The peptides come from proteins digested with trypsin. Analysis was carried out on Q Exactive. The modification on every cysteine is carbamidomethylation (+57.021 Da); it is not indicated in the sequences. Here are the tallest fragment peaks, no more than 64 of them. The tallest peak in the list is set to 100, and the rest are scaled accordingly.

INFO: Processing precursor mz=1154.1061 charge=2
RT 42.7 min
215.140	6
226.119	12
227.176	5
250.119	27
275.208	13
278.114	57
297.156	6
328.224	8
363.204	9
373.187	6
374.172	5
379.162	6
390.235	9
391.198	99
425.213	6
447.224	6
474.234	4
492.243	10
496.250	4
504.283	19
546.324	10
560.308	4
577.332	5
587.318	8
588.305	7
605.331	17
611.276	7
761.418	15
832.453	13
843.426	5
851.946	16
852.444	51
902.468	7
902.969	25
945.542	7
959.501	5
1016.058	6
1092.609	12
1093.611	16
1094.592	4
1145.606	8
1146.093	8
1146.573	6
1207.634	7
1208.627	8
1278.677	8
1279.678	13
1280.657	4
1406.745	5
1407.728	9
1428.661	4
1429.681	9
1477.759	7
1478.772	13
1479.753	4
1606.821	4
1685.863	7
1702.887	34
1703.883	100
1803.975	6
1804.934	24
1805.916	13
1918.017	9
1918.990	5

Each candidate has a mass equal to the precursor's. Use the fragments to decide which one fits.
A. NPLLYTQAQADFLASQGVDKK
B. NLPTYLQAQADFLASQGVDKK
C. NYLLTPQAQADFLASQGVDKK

NYLLTPQAQADFLASQGVDKK, choice C. A count of matched b and y ions gives 11 for A, 11 for B and 18 for C.

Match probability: 0.99
Ion assignments:
- 215.140: internal LT
- 226.119: internal PQ
- 227.176: internal LL
- 250.119: a(2)
- 275.208: y(2)
- 278.114: b(2)
- 297.156: internal PQA
- 328.224: internal LLT
- 363.204: a(3)
- 373.187: b(3)-H2O
- 374.172: b(3)-NH3
- 390.235: y(3)
- 391.198: b(3)
- 425.213: internal PQAQ
- 447.224: internal ADFL
- 496.250: internal PQAQA
- 504.283: b(4)
- 546.324: y(5)
- 577.332: a(5)
- 587.318: b(5)-H2O
- 588.305: b(5)-NH3
- 605.331: b(5)
- 611.276: internal PQAQAD
- 761.418: y(7)
- 832.453: y(8)
- 843.426: y(16)-NH3 2+
- 851.946: y(16) 2+
- 902.468: y(17) 2+
- 945.542: y(9)
- 1092.609: y(10)
- 1093.611: y(10) isotope
- 1207.634: y(11)
- 1278.677: y(12)
- 1406.745: y(13)
- 1477.759: y(14)
- 1478.772: y(14) isotope
- 1685.863: y(16)-NH3
- 1702.887: y(16)